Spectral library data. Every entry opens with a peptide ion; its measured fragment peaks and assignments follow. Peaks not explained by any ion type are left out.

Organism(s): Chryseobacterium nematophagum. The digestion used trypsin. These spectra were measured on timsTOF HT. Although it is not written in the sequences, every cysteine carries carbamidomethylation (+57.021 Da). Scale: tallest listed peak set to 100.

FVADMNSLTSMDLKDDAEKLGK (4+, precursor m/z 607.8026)
    433.210;17 (b4)
    502.275;13 (y9^2)
    517.600;13 (y14^3)
    574.352;11 (y5)
    645.392;21 (y6)
    725.370;71 (y13^2)
    742.408;10 (y7-H2O)
    760.424;48 (y7)
    765.325;54 (b7)
    766.882;27 (y14-H2O^2)
    775.892;100 (y14^2)
    875.445;32 (y8)
    1003.546;49 (y9)
    1116.625;47 (y10)
    1231.652;42 (y11)
    1362.703;51 (y12)
    1663.856;64 (y15)
    1750.898;58 (y16)
    1864.943;30 (y17)
    2093.973;25 (b19-H2O)
    2110.984;22 (y19)
Confidence: 99%

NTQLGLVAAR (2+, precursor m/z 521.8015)
    326.146;4 (b3-H2O)
    344.155;7 (b3)
    399.235;3 (y4-NH3)
    416.265;19 (y4)
    497.235;2 (b5-NH3)
    512.800;3 (precursor-H2O^2)
    529.349;12 (y5)
    586.370;100 (y6)
    610.317;3 (b6-NH3)
    699.452;74 (y7)
    810.480;12 (y8-NH3)
    827.516;29 (y8)
Confidence: 99%

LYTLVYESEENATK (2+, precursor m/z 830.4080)
    277.153;19 (b2)
    319.196;6 (y3)
    360.189;15 (b3-H2O)
    378.198;10 (b3)
    433.244;7 (y4)
    473.274;9 (b4-H2O)
    491.287;17 (b4)
    562.281;11 (y5)
    572.348;19 (b5-H2O)
    590.350;18 (b5)
    683.827;7 (y12-NH3^2)
    753.418;14 (b6)
    778.350;21 (y7)
    821.388;16 (precursor-H2O^2)
    889.385;6 (y8-H2O)
    907.405;21 (y8)
    1052.438;6 (y9-H2O)
    1070.464;100 (y9)
    1169.533;28 (y10)
Confidence: 99%

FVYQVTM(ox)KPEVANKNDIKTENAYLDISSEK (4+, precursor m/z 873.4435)
    363.182;1 (y3)
    538.275;2 (b4)
    637.338;2 (b5)
    791.422;2 (y7)
    869.436;2 (y23^3)
    954.477;2 (y8)
    1610.815;2 (y14)
    1745.879;57 (precursor^2)
    1839.903;1 (y16)
    1880.922;1 (b16)
    2122.091;2 (b18)
    2153.086;4 (y19)
    2352.198;1 (b20)
    2606.371;1 (y23)
    2753.380;2 (y24)
    2854.427;6 (y25)
    2889.488;3 (y26-CH4SO)
    3017.552;1 (y27-CH4SO)
    3064.529;1 (y27-NH3)
    3081.548;7 (y27)
    3180.619;4 (y28-CH4SO)
    3244.615;29 (y28)
    3343.681;2 (y29)
    3490.752;100 (precursor)
Confidence: 99%